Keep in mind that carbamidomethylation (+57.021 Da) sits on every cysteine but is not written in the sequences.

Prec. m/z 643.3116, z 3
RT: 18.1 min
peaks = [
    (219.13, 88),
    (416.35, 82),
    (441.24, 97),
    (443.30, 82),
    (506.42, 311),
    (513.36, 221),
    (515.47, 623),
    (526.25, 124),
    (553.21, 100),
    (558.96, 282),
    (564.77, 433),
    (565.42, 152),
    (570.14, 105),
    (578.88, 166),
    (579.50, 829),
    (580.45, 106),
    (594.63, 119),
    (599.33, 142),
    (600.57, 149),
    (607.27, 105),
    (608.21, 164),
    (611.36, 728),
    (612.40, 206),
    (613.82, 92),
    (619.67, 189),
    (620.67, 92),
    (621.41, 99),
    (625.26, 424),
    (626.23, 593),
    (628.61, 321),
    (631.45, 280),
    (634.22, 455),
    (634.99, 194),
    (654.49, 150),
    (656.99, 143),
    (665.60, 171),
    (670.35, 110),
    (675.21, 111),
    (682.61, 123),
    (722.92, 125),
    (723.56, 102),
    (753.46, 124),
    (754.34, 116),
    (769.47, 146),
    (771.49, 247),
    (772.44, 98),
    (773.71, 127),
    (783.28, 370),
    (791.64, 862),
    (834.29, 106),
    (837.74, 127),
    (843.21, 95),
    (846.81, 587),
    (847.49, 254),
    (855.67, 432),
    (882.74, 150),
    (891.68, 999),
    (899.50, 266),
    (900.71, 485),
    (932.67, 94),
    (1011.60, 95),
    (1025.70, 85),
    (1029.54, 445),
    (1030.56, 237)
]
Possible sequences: {"AFQHDATKPYDKTYDK": "confident, 99%"}
Mods: none; Calculated mass: 1926.9112 Da; Precursor error: +0.9 ppm; Cleavages seen: 13 of 15; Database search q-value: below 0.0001; Protein match: 16S rRNA (cytosine(967)-C(5))-methyltransferase (NWMN_1127, A0A0H3KCD6); Neutral mass: 1926.913 Da
Annotation:
- y4, 526.25
- y5, 654.49
- y6, 769.47
- y7, 932.67
- y8, 1029.54
- y8(2+), 515.47
- y9(2+), 579.50
- y11(2+), 665.60
- y12(2+), 722.92
- y13(2+), 791.64
- y14(2+), 855.67
- b2, 219.13
- b5, 599.33
- b6, 670.35
- b7, 771.49
- b8, 899.50
- b14(2+), 834.29
- b15(2+), 891.68
- b7-18, 753.46
- b7 iso1, 772.44
- y8 iso1, 1030.56

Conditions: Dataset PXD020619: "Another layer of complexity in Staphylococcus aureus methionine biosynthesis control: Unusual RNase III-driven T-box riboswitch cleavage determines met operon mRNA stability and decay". Origin (species): Staphylococcus aureus subsp. aureus str. Newman. Conditions of this sample: strain: Newman; material: cells; medium: chemically defined medium without methionine; treatment: methionine addition after methionine deprivation; dose: 10 mM methionine; time: 240 min after methionine addition; method: Orbitrap Elite, label-free. Proteins were proteolysed with trypsin. Fragmentation was done with CID. Fragment tolerance: 0.5 m/z.